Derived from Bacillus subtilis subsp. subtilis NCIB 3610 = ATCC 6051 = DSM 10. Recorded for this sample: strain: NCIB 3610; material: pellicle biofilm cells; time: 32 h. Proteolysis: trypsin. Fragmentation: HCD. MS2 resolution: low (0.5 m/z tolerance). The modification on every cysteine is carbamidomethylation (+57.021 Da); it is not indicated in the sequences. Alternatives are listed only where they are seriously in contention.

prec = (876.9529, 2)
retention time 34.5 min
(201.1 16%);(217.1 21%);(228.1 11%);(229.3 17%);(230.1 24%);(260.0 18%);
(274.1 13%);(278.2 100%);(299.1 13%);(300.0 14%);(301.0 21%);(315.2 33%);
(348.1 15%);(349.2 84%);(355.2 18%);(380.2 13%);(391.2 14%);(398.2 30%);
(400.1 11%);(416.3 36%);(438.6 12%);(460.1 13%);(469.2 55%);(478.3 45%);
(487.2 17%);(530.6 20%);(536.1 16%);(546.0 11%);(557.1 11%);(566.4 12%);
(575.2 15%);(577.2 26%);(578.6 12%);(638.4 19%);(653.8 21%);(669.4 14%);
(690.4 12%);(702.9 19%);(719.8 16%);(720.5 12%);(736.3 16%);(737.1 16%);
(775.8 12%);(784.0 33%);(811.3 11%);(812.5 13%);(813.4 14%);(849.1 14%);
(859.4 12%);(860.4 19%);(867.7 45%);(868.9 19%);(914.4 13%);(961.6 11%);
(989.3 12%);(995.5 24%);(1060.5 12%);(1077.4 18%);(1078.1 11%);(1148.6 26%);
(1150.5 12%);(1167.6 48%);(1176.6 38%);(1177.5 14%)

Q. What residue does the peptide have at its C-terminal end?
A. The residue is lysine (K).

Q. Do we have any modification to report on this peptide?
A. The answer is no.

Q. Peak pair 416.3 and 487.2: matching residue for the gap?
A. Peak-to-peak difference 70.9; matches alanine (A), residue mass 71.0.

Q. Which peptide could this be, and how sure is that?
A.
#1 SVQTAVGDRYVVEAMK - very high

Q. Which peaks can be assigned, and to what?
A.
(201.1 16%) n/a;(217.1 21%) n/a;(228.1 11%) n/a;(229.3 17%) n/a;(230.1 24%) n/a;(260.0 18%) n/a;
(274.1 13%) n/a;(278.2 100%) y2;(299.1 13%) n/a;(300.0 14%) n/a;(301.0 21%) n/a;(315.2 33%) b3;
(348.1 15%) n/a;(349.2 84%) y3;(355.2 18%) n/a;(380.2 13%) n/a;(391.2 14%) n/a;(398.2 30%) b4-H2O;
(400.1 11%) n/a;(416.3 36%) b4;(438.6 12%) n/a;(460.1 13%) n/a;(469.2 55%) b5-H2O;(478.3 45%) y4;
(487.2 17%) b5;(530.6 20%) n/a;(536.1 16%) n/a;(546.0 11%) n/a;(557.1 11%) n/a;(566.4 12%) n/a;
(575.2 15%) n/a;(577.2 26%) y5;(578.6 12%) n/a;(638.4 19%) n/a;(653.8 21%) n/a;(669.4 14%) y12++;
(690.4 12%) n/a;(702.9 19%) n/a;(719.8 16%) n/a;(720.5 12%) n/a;(736.3 16%) n/a;(737.1 16%) n/a;
(775.8 12%) n/a;(784.0 33%) y14++;(811.3 11%) n/a;(812.5 13%) n/a;(813.4 14%) n/a;(849.1 14%) n/a;
(859.4 12%) n/a;(860.4 19%) n/a;(867.7 45%) prec-H2O++;(868.9 19%) n/a;(914.4 13%) b9;(961.6 11%) n/a;
(989.3 12%) n/a;(995.5 24%) y8;(1060.5 12%) b10-NH3;(1077.4 18%) n/a;(1078.1 11%) n/a;(1148.6 26%) n/a;
(1150.5 12%) n/a;(1167.6 48%) y10;(1176.6 38%) b11;(1177.5 14%) b11 iso1

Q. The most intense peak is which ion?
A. m/z 278.2 represents y2, namely the last 2 residues (MK), charge 1+.

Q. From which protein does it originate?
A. Phosphoglucosamine mutase (glmM, O34824), residues 301 to 316.

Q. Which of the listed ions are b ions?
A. b3, b4, b5, b9 and b11.